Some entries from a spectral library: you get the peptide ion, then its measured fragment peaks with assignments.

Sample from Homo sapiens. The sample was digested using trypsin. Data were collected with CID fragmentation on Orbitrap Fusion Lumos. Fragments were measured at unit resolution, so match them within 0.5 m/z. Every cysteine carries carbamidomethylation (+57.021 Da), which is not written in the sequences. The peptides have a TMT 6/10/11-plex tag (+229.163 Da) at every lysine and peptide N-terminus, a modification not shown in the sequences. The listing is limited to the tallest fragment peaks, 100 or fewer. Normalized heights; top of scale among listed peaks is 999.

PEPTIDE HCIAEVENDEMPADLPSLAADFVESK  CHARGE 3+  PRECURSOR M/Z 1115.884
369.18   23
376.24   37 <y1>
397.25   43
415.21   24
420.91   27 <b5++>
463.27   76 <y2>
470.28   23 <b6++>
555.24   24
592.27   161 <y3>
593.35   43 <y3 isotope>
640.31   70 <b3>
641.22   42
649.49   156 <b9++>
691.36   120 <y4>
692.42   35 <y4 isotope>
697.16   228 <y11++>
700.04   36
705.22   78
711.32   44 <b4>
714.05   545 <b10++>
753.75   82 <y12++>
765.37   47
770.59   59
779.69   446 <b11++>
828.00   29 <b12++>
838.53   154 <y5>
839.47   42 <y5 isotope>
840.60   147 <b5>
863.72   70 <b13++>
886.06   25
895.31   570 <y15++>
912.37   109 <b14-H2O++ or b14-NH3++>
921.27   999 <b14++>
939.47   122 <b6>
940.50   61 <b6 isotope>
952.23   29
953.86   263
960.83   120 <y16++>
962.55   23
963.64   47
968.63   44
977.33   215 <b15++>
978.08   494
1023.82   29
1024.62   270 <y7>
1025.55   129 <y7 isotope>
1026.54   70
1061.13   48
1068.62   87 <b7>
1069.85   92 <b17++>
1084.37   27
1094.83   25
1095.65   236 <y8>
1096.71   164 <y8 isotope>
1098.54   33
1161.84   146 <b19++>
1162.68   48
1182.50   34 <b8>
1183.55   42
1197.75   146
1208.62   39 <y9>
1209.63   34 <y9 isotope>
1255.09   187
1295.75   51 <y10>
1296.71   26 <y10 isotope>
1297.60   79 <b9>
1298.85   68
1314.80   23
1328.69   165
1378.13   236 <b23++>
1391.97   45
1392.71   788 <y11>
1393.69   699 <y11 isotope>
1394.85   166
1426.66   107 <b10>
1427.63   71 <b10 isotope>
1442.67   172 <b24++>
1477.06   41
1486.19   72
1505.84   109 <y12>
1506.82   79 <y12 isotope>
1539.62   35
1540.73   38 <b11-NH3>
1556.81   22
1557.66   521 <b11>
1558.63   402 <b11 isotope>
1559.23   39
1559.97   109
1620.78   33 <y13>
1621.89   37 <y13 isotope>
1692.84   25
1726.70   26
1788.90   145 <y15>
1789.93   149 <y15 isotope>
1790.85   32
1840.69   45 <b14>
1841.72   51 <b14 isotope>
1953.81   103 <b15>
1954.83   127 <b15 isotope>
1955.74   27
Match probability: 99%

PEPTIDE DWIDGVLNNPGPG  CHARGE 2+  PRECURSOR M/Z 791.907
327.12   177 <y4>
434.17   17
441.12   30 <y5>
442.17   24
444.11   17
473.40   22
489.15   26
492.29   18
555.31   19
610.99   18
620.03   16
628.84   65
644.16   44
645.22   21
653.24   17
662.56   28
668.33   113 <y7>
669.44   19 <y7 isotope>
685.70   26
688.46   17
690.58   20
695.48   21
697.17   102
705.70   37
709.19   20
717.75   35
719.07   39
720.91   20
723.04   21
724.02   36
725.27   16
726.46   29
727.26   21
729.83   17
733.19   16
738.62   32
742.64   17
743.59   63
744.33   26
747.07   19
747.98   53
749.74   20
751.39   35
752.49   34
754.24   44
755.36   21
756.43   42
757.37   66
758.73   36
760.31   81
761.28   23
762.23   22
765.16   82
766.38   17
767.27   38
768.16   32
769.54   69
770.44   101
771.51   31
772.27   61
774.06   98
775.00   72
776.30   64
777.33   16
777.94   23
778.81   33
779.59   25
780.38   999
781.30   67
782.88   168 <parent-H2O++>
783.68   73
828.43   21
833.54   17
834.27   23
836.77   19
878.99   28
887.47   22 <a6>
894.29   18
915.52   135 <b6>
916.52   36 <b6 isotope>
930.39   18
932.46   31
939.42   36 <y10>
951.39   17
952.27   19
965.89   31
968.53   20
985.29   29
1028.34   31
1029.93   20
1031.19   17
1040.76   26
1074.86   17
1142.57   50 <b8>
1238.70   28
1239.59   43 <b9-NH3>
1256.59   168 <b9>
1257.51   75 <b9 isotope>
1410.68   79 <b11>
1411.62   35 <b11 isotope>
Match probability: 99%